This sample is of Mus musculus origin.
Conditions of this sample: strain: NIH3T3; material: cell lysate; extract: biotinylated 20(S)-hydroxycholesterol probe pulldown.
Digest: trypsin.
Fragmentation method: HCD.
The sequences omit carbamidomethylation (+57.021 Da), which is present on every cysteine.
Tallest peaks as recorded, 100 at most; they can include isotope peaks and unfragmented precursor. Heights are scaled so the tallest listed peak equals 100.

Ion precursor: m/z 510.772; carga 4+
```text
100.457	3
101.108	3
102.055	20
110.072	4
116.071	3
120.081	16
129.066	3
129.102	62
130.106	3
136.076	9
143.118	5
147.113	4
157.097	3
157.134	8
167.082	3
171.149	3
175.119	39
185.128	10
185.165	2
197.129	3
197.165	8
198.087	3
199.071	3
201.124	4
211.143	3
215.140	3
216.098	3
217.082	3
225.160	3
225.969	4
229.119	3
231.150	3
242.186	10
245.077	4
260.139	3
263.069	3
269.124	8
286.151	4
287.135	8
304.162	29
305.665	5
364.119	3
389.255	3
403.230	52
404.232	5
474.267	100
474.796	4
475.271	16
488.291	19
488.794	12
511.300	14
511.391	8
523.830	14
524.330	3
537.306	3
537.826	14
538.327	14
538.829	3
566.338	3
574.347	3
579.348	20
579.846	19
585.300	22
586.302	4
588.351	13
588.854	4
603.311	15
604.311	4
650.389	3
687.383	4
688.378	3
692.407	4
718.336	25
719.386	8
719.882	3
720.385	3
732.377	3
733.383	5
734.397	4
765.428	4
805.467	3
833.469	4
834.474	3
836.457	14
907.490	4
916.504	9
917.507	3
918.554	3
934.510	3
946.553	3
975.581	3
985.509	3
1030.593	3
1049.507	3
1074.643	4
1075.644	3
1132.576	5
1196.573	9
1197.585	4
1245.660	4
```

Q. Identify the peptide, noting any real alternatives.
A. KLFGYRPLVTM[Oxidation]DEAVER, 99%

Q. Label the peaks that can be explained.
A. 474.267 (y4); 403.230 (y3); 175.119 (y1); 304.162 (y2); 718.336 (y6); 585.300 (y5-H2O); 579.348 (b10-H2O^2); 102.055 (imm. E); 579.846 (b10-H2O^2 13C); 488.291 (b8^2); 475.271 (y4 13C); 120.081 (imm. F); 603.311 (y5); 538.327 (b9^2 13C); 537.826 (b9^2); 588.351 (b10^2); 488.794 (b8^2 13C); 242.186 (b2); 136.076 (imm. Y); 719.386 (b12^2); 287.135 (y2-NH3); 404.232 (y3 13C); 245.077 (internal DE); 604.311 (y5 13C); 586.302 (y5-H2O 13C); 1074.643 (b9); 201.124 (internal VT); 286.151 (y2-H2O); 588.854 (b10^2 13C); 1075.644 (b9 13C); 975.581 (b8); 719.882 (b12^2 13C); 364.119 (internal TM[Oxidation]D); 389.255 (b3); 211.143 (internal PL); 225.160 (b2-NH3); 263.069 (internal M[Oxidation]D); 229.119 (internal VE); 720.385 (b12^2 13C2); 217.082 (internal DE-CO); 538.829 (b9^2 13C2); 101.108 (a1)

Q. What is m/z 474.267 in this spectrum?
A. m/z 474.267 is labelled y4, which refers to the last 4 residues (AVER), charge 1+.

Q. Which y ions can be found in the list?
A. y1, y2, y3, y4, y5 and y6.

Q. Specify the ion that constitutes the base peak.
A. Ion y4 is the peak at m/z 474.267: the last 4 residues (AVER), charge 1+.